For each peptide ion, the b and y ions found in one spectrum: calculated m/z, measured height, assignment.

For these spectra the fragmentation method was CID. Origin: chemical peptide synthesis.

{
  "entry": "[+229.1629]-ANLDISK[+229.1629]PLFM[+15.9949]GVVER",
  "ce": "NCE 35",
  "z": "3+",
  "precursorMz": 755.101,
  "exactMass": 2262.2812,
  "peakList": [[600.871, 624, "b7^2"], [643.361, 874, "b4"], [779.474, 999, "b10^2"], [810.971, 749, "y12^2"], [1045.092, 125, "b15^2"], [1063.560, 125, "y9"]]
}

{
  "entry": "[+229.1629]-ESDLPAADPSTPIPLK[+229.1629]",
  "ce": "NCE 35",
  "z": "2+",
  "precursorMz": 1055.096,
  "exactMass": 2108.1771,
  "peakList": [[359.213, 20, "b1"], [376.276, 90, "y1"], [446.245, 10, "b2"], [489.360, 20, "y2"], [561.272, 270, "b3"], [586.413, 310, "y3"], [674.356, 160, "b4"], [699.497, 10, "y4"], [771.409, 10, "b5"], [796.549, 170, "y5"], [832.477, 20, "y14^2"], [842.446, 40, "b6"], [897.597, 40, "y6"], [913.483, 40, "b7"], [984.629, 10, "y7"], [1028.510, 999, "b8"], [1081.682, 829, "y8"], [1196.709, 20, "y9"], [1212.595, 10, "b10"], [1267.746, 20, "y10"], [1313.642, 50, "b11"], [1435.836, 110, "y12"], [1523.779, 70, "b13"], [1548.920, 70, "y13"], [1733.916, 30, "b15"]]
}

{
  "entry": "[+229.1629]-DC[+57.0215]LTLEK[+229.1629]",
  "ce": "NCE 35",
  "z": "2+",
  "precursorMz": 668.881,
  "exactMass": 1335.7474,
  "peakList": [[345.197, 420, "b1"], [376.276, 699, "y1"], [496.786, 40, "y6^2"], [505.228, 999, "b2"], [618.312, 859, "b3"], [719.360, 829, "b4"], [832.444, 569, "b5"], [961.486, 709, "b6"], [992.565, 549, "y6"]]
}

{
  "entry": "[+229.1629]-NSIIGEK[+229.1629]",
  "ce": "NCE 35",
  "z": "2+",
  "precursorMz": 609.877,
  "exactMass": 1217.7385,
  "peakList": [[344.213, 290, "b1"], [376.276, 559, "y1"], [431.245, 430, "b2"], [505.318, 130, "y2"], [544.329, 689, "b3"], [562.340, 999, "y3"], [657.413, 639, "b4"], [675.424, 809, "y4"], [714.435, 190, "b5"], [788.508, 270, "y5"], [843.477, 430, "b6"], [875.540, 390, "y6"]]
}

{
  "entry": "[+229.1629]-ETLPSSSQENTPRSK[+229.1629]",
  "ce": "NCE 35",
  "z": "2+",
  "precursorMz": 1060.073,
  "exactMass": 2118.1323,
  "peakList": [[359.213, 105, "b1"], [376.276, 88, "y1"], [460.260, 193, "b2"], [463.308, 35, "y2"], [573.345, 280, "b3"], [619.409, 70, "y3"], [638.346, 35, "y9^2"], [670.397, 53, "b4"], [716.462, 158, "y4"], [757.429, 105, "b5"], [773.905, 228, "y12^2"], [817.509, 228, "y5"], [830.447, 88, "y13^2"], [844.461, 88, "b6"], [872.439, 88, "b14^2"], [880.971, 280, "y14^2"], [931.552, 245, "y6"], [1188.595, 210, "b9"], [1275.685, 123, "y9"], [1302.637, 35, "b10"], [1362.718, 70, "y10"], [1403.685, 158, "b11"], [1449.750, 53, "y11"], [1546.802, 999, "y12"], [1656.839, 35, "b13"], [1659.886, 105, "y13"], [1743.871, 53, "b14"], [1760.934, 158, "y14"]]
}

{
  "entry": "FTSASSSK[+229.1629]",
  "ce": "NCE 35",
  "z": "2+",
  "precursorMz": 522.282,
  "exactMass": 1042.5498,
  "peakList": [[249.123, 130, "b2"], [319.190, 65, "y4^2"], [336.155, 52, "b3"], [354.708, 52, "y5^2"], [376.276, 428, "y1"], [398.224, 350, "y6^2"], [407.193, 234, "b4"], [448.748, 260, "y7^2"], [463.308, 675, "y2"], [494.225, 363, "b5"], [550.340, 791, "y3"], [581.257, 104, "b6"], [637.372, 999, "y4"], [668.289, 78, "b7"], [708.409, 221, "y5"], [795.441, 389, "y6"]]
}

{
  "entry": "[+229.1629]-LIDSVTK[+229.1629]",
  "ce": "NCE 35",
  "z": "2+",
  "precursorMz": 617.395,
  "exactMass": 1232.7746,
  "peakList": [[332.216, 11, "y4^2"], [343.254, 263, "b1"], [376.276, 189, "y1"], [456.338, 179, "b2"], [477.323, 231, "y2"], [571.365, 999, "b3"], [576.392, 63, "y3"], [658.397, 105, "b4"], [663.424, 957, "y4"], [757.466, 116, "b5"], [778.451, 315, "y5"], [858.513, 74, "b6"], [891.535, 337, "y6"]]
}

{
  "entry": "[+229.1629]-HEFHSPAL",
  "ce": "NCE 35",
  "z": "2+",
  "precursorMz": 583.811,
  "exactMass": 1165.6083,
  "peakList": [[203.139, 30, "y2"], [300.192, 509, "y3"], [367.229, 50, "b1"], [387.224, 240, "y4"], [390.703, 50, "b4^2"], [400.701, 20, "y7^2"], [434.219, 320, "b5^2"], [482.746, 140, "b6^2"], [496.272, 260, "b2"], [518.264, 999, "b7^2"], [524.283, 60, "y5"], [643.340, 140, "b3"], [671.351, 110, "y6"], [780.399, 470, "b4"], [800.394, 20, "y7"], [867.431, 999, "b5"]]
}

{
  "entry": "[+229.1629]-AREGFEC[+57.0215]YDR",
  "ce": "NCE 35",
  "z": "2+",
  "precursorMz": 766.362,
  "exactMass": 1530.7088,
  "peakList": [[301.207, 10, "b1"], [453.209, 10, "y3"], [457.308, 60, "b2"], [460.245, 30, "b6^2"], [473.690, 10, "y7^2"], [540.261, 20, "b7^2"], [586.351, 90, "b3"], [613.240, 170, "y4"], [616.262, 30, "y9^2"], [643.372, 30, "b4"], [679.306, 679, "b9^2"], [742.282, 40, "y5"], [790.441, 20, "b5"], [919.484, 150, "b6"], [946.372, 100, "y7"], [1075.415, 70, "y8"], [1242.578, 20, "b8"], [1357.604, 999, "b9"]]
}

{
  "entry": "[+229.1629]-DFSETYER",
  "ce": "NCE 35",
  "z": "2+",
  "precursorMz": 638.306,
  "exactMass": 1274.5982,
  "peakList": [[304.162, 40, "y2"], [345.197, 460, "b1"], [349.161, 20, "y5^2"], [467.225, 90, "y3"], [492.266, 220, "b2"], [568.273, 879, "y4"], [579.298, 200, "b3"], [697.315, 70, "y5"], [708.340, 939, "b4"], [784.347, 180, "y6"], [809.388, 619, "b5"], [931.416, 719, "y7"], [972.451, 410, "b6"], [1101.494, 999, "b7"]]
}

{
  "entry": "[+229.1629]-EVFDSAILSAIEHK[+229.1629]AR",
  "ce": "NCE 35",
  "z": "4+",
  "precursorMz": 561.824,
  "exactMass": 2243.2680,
  "peakList": [[370.740, 80, "y4^2"], [380.894, 20, "y8^3"], [418.589, 130, "y9^3"], [435.261, 40, "y5^2"], [456.284, 160, "y10^3"], [458.281, 40, "b2"], [479.963, 30, "y11^3"], [491.803, 280, "y6^2"], [508.974, 50, "y12^3"], [527.322, 320, "y7^2"], [547.316, 60, "y13^3"], [570.838, 999, "y8^2"], [605.350, 30, "b3"], [627.380, 709, "y9^2"], [629.361, 10, "y15^3"], [667.047, 20, "b14^3"], [683.922, 350, "y10^2"], [690.726, 30, "b15^3"], [719.441, 30, "y11^2"], [720.377, 80, "b4"], [762.957, 30, "y12^2"], [807.409, 40, "b5"], [820.470, 10, "y13^2"], [821.438, 10, "b13^2"], [878.446, 330, "b6"], [991.530, 100, "b7"]]
}

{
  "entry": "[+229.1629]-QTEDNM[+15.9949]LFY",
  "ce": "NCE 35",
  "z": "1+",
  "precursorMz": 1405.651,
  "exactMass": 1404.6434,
  "peakList": [[459.276, 30, "b2"], [588.319, 110, "b3"], [703.312, 709, "y5"], [817.389, 260, "b5"], [818.339, 20, "y6"], [964.424, 230, "b6"], [1048.429, 20, "y8"], [1077.508, 460, "b7"], [1224.577, 999, "b8"]]
}

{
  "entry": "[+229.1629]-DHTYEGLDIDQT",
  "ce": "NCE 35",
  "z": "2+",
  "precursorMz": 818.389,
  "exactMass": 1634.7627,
  "peakList": [[248.124, 20, "y2"], [345.197, 100, "b1"], [363.151, 40, "y3"], [466.719, 100, "b6^2"], [476.235, 30, "y4"], [482.256, 70, "b2"], [523.261, 70, "b7^2"], [580.775, 999, "b8^2"], [583.304, 70, "b3"], [591.262, 40, "y5"], [637.317, 290, "b9^2"], [646.294, 10, "y11^2"], [694.830, 639, "b10^2"], [704.346, 20, "y6"], [746.367, 180, "b4"], [758.859, 909, "b11^2"], [761.368, 80, "y7"], [875.410, 270, "b5"], [890.410, 60, "y8"], [932.431, 70, "b6"], [1045.515, 380, "b7"], [1053.474, 40, "y9"], [1154.521, 30, "y10"], [1160.542, 300, "b8"], [1273.626, 350, "b9"], [1291.580, 20, "y11"], [1388.653, 230, "b10"]]
}

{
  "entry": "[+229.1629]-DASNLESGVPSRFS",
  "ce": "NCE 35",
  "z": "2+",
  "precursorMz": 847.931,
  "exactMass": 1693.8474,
  "peakList": [[345.197, 250, "b1"], [409.219, 20, "y3"], [416.234, 100, "b2"], [496.251, 50, "y4"], [503.266, 90, "b3"], [593.304, 769, "y5"], [596.801, 20, "y11^2"], [617.309, 330, "b4"], [675.836, 20, "y13^2"], [692.373, 90, "y6"], [721.875, 709, "b12^2"], [730.393, 719, "b5"], [749.394, 180, "y7"], [795.410, 999, "b13^2"], [836.426, 350, "y8"], [859.436, 370, "b6"], [946.468, 130, "b7"], [965.469, 180, "y9"], [1003.489, 410, "b8"], [1078.553, 110, "y10"], [1102.558, 999, "b9"], [1192.596, 120, "y11"], [1199.611, 20, "b10"], [1279.628, 140, "y12"], [1286.643, 30, "b11"], [1350.665, 310, "y13"]]
}